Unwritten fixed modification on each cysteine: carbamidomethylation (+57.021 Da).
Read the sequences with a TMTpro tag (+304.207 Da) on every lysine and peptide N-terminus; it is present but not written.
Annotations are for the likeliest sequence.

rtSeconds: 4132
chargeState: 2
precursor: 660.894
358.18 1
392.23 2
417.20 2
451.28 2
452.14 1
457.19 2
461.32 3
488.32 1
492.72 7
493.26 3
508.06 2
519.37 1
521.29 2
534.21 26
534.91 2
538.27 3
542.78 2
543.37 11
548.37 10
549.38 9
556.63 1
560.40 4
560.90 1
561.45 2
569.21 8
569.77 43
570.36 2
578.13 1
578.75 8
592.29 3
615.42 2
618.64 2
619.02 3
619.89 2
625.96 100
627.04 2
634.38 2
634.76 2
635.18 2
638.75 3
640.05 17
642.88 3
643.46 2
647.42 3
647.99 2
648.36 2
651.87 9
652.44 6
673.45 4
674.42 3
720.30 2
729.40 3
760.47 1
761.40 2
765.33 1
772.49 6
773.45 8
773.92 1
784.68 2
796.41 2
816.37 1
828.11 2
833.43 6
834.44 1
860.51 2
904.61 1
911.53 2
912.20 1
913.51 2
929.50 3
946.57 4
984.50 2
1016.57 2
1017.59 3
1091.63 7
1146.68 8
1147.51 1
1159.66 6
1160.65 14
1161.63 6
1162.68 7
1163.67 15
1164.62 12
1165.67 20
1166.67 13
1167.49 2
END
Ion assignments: 729.40 y7 | 929.50 y9 +TV | 392.23 b1 +S | 493.26 b2 +T | 592.29 b3 +V | 720.30 b5 +GA | 833.43 b6 +L | 946.57 b7 +L | 1017.59 b8 +A | 1146.68 b9 +E | 651.87 precursor-H2O++ | 834.44 b6 isotope | 1147.51 b9 isotope
Proposed peptide: STVGALLAER (prob. 90%)
Monoisotopic mass: 1319.7734 Da
Share of listed intensity explained: 10%
Backbone bonds with an ion: 8 of 9
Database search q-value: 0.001
Measured neutral mass: 1319.773 Da
Residues the ladder does not order: G4-A5

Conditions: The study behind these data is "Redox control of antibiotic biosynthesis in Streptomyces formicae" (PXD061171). Species sampled: Streptomyces formicae. Sample details: material: whole-cell biomass; medium: SFM agar; time: 5 days growth. The peptides result from digestion with trypsin. Precursors were fragmented using CID; instrument: Orbitrap Eclipse. Fragment m/z values are accurate only to about 0.5.